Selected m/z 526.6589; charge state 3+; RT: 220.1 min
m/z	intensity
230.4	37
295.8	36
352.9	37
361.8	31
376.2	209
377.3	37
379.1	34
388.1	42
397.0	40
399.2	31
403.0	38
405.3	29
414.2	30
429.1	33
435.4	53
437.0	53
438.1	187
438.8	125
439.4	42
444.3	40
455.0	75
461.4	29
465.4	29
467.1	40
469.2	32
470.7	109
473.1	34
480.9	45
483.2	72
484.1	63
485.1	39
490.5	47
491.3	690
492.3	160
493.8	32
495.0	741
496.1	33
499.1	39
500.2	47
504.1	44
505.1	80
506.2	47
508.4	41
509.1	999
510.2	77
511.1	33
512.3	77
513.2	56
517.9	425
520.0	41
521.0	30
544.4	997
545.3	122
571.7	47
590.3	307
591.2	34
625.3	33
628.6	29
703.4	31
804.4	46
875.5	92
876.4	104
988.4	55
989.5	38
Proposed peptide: (tmt)-LNSFIALVDK(tmt)
Certainty: confident, 99%
Calculated mass: 1576.9594 Da | Precursor mass error: -2.9 ppm | Intensity explained: 54% | Backbone bonds with an ion: 7 of 9 | Precursor neutral mass: 1576.955 Da | Order taken from the database: L1-S3
Annotation:
376.2 → y1
377.3 → y1 isotope
438.1 → b6(2+)
444.3 → y6(2+)
491.3 → y2
492.3 → y2 isotope
495.0 → b7(2+)
517.9 → y7(2+)
544.4 → b8(2+)
590.3 → y3
591.2 → y3 isotope
703.4 → y4
804.4 → b5
875.5 → b6

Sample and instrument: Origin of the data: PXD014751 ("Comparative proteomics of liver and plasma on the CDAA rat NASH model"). Material from Rattus norvegicus was analysed. Conditions of this sample: strain: Han Wistar (RjHan:WI); time: 12 weeks on diet; diet: CDAA and CSAA animals mixed in one TMT plex. The proteins underwent trypsin digestion. Which instrument and fragmentation? Orbitrap Fusion Lumos and CID. Expect fragment mass errors of up to 0.5 m/z.